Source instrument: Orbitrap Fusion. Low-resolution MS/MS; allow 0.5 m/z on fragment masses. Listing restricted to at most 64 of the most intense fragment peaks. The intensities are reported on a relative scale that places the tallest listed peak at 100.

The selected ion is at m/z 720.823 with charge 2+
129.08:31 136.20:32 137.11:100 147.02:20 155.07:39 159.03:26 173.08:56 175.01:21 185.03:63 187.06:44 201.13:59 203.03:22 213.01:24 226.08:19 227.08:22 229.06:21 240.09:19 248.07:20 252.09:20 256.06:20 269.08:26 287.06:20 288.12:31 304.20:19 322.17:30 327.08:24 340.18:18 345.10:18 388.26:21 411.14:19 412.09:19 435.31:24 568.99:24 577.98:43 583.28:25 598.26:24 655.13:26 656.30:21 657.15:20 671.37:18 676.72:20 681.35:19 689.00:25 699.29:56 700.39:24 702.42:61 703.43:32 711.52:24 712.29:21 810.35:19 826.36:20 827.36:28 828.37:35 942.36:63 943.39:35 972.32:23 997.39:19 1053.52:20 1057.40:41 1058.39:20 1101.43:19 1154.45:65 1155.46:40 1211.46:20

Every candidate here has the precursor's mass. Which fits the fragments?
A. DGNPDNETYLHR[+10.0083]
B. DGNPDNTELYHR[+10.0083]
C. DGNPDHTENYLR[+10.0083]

It's A: DGNPDNETYLHR[+10.0083]. The b and y ion matches total 12 for A, 10 for B and 7 for C.

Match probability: 99%
Peak identities:
185.03 y1
322.17 y2
435.31 y3
598.26 y4
699.29 y5
828.37 y6
942.36 y7
1057.40 y8
1154.45 y9
577.98 y9^2+
173.08 b2
287.06 b3
681.35 y5-18
810.35 y6-18
269.08 b3-18
1101.43 b10-18
700.39 y5 13C
943.39 y7 13C
1058.39 y8 13C
1155.46 y9 13C